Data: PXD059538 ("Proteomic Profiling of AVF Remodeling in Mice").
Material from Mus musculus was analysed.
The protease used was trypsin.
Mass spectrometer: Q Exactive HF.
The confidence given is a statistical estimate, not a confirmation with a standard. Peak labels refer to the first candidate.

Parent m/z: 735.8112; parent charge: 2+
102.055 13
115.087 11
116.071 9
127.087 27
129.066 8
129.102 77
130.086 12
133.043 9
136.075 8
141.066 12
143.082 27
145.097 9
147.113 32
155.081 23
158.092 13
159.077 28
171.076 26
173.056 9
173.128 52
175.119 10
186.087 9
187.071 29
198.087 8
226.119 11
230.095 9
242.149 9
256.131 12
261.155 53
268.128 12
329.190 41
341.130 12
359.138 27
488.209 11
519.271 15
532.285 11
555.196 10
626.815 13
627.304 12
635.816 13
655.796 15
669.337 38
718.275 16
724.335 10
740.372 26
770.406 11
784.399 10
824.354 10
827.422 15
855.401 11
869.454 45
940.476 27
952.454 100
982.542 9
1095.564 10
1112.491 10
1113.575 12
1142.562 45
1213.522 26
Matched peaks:
m/z 147.113: y1
m/z 669.337: y5
m/z 740.372: y6
m/z 855.401: y7
m/z 952.454: y8
m/z 1112.491: y9
m/z 1213.522: y10
m/z 655.796: y11^2
m/z 359.138: b3
m/z 129.102: y1-18
m/z 130.086: y1-17
m/z 341.130: b3-18
m/z 133.043: a1
m/z 230.095: a2
Matches:
1. C[Carbamidomethyl]PTC[Carbamidomethyl]PDAC[Carbamidomethyl]SFKK (0.99)
Theoretical neutral mass: 1469.6101 Da
Cleavages seen: 8 of 11
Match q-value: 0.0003